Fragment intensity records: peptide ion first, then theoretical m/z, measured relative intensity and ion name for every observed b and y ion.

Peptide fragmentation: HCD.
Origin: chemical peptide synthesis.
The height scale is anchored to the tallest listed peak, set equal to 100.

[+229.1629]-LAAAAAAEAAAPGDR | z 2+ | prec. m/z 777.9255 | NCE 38
175.119,100.0 (y1)
290.146,4.0 (y2)
343.254,93.0 (b1)
347.167,2.0 (y3)
414.291,76.0 (b2)
444.220,52.0 (y4)
485.328,56.0 (b3)
515.257,13.0 (y5)
556.366,46.0 (b4)
586.294,9.0 (y6)
627.403,41.0 (b5)
657.331,36.0 (y7)
698.440,33.0 (b6)
769.477,21.0 (b7)
786.374,7.0 (y8)
857.411,12.0 (y9)
898.520,19.0 (b8)
928.448,14.0 (y10)
969.557,16.0 (b9)
999.485,17.0 (y11)
1040.594,12.0 (b10)
1070.522,17.0 (y12)
1111.631,7.0 (b11)
1141.560,18.0 (y13)
1212.597,28.0 (y14)
1380.732,4.0 (b14)

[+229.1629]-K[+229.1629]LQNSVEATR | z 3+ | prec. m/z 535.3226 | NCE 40
175.119,100.0 (y1)
276.167,4.0 (y2)
294.218,20.0 (b1++)
347.204,27.0 (y3)
350.760,13.0 (b2++)
414.789,20.0 (b3++)
471.810,24.0 (b4++)
476.246,13.0 (y4)
515.326,51.0 (b5++)
564.861,23.0 (b6++)
575.315,6.0 (y5)
587.428,6.0 (b1)
629.382,51.0 (b7++)
662.347,17.0 (y6)
664.901,13.0 (b8++)
715.424,13.0 (b9++)
776.390,18.0 (y7)
904.448,12.0 (y8)
1017.532,18.0 (y9)

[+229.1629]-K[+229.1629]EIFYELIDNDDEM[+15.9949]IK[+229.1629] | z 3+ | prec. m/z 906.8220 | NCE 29
358.739,9.1 (b2++)
376.276,42.4 (y1)
415.281,12.1 (b3++)
488.815,15.1 (b4++)
570.347,18.2 (b5++)
634.868,100.0 (b6++)
636.395,9.1 (y3)
691.410,75.8 (b7++)
747.952,24.2 (b8++)
765.438,9.1 (y4)
805.466,36.4 (b9++)
829.555,6.1 (b3)
862.487,9.1 (b10++)
880.465,12.1 (y5)
920.001,9.1 (b11++)
976.623,6.1 (b4)
995.492,6.1 (y6)
1042.035,6.1 (b13++)
1109.535,9.1 (y7)
1139.687,6.1 (b5)
1224.562,18.2 (y8)
1268.729,12.1 (b6)
1337.646,9.1 (y9)
1381.813,9.1 (b7)
1494.897,3.0 (b8)

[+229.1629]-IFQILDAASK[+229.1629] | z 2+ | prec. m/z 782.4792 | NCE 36
343.254,52.0 (b1)
376.276,39.0 (y1)
463.308,10.0 (y2)
490.323,43.0 (b2)
534.345,17.0 (y3)
605.382,100.0 (y4)
618.381,74.0 (b3)
720.409,51.0 (y5)
731.465,48.0 (b4)
833.493,43.0 (y6)
844.549,33.0 (b5)
946.577,14.0 (y7)
959.576,47.0 (b6)
1221.704,17.0 (y9)

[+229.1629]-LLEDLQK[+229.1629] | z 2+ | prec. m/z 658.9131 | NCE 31
343.254,61.0 (b1)
376.276,37.0 (y1)
456.338,34.0 (b2)
504.334,23.0 (y2)
585.381,36.0 (b3)
617.418,92.0 (y3)
700.408,100.0 (b4)
732.445,36.0 (y4)
813.492,17.0 (b5)
861.488,39.0 (y5)
941.551,21.0 (b6)
974.572,69.0 (y6)

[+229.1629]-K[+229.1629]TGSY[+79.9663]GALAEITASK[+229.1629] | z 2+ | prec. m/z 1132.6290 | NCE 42
376.276,91.0 (y1)
463.308,81.0 (y2)
534.345,57.0 (y3)
587.428,100.0 (b1)
602.312,27.0 (b7++)
635.393,63.0 (y4)
658.854,14.0 (b8++)
688.476,19.0 (b2)
694.373,16.0 (b9++)
745.497,9.0 (b3)
748.477,38.0 (y5)
758.894,13.0 (b10++)
832.529,17.0 (b4)
877.519,18.0 (y6)
948.556,23.0 (y7)
1061.640,12.0 (y8)
1132.580,22.0 (b6)
1203.618,13.0 (b7)
1316.702,9.0 (b8)
1387.739,10.0 (b9)
1516.781,10.0 (b10)